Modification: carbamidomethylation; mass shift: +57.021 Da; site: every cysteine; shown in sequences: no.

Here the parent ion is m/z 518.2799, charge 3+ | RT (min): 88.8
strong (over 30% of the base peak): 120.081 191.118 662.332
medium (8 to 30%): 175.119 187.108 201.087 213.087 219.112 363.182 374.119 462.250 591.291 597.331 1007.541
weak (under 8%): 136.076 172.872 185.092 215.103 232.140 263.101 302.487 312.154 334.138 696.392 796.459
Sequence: AFDVIPDVVVHWR [0.99]
PTMs: none | Formula: C74H109N19O18 | Monoisotopic mass: 1551.8198 Da | Share of listed intensity explained: 61% | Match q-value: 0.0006
Matched peaks:
imm. F	120.08
y1	175.12
internal-PD-CO	185.09
internal-DV-CO	187.11
a2	191.12
internal-PD	213.09
internal-DV	215.10
b2	219.11
internal-FD	263.10
internal-PDV	312.15
b3	334.14
y5	696.39
y8	1007.54

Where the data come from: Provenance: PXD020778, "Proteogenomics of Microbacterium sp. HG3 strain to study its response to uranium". Taxonomy: Microbacterium sp. Digestion enzyme: trypsin. Run on Q Exactive HF.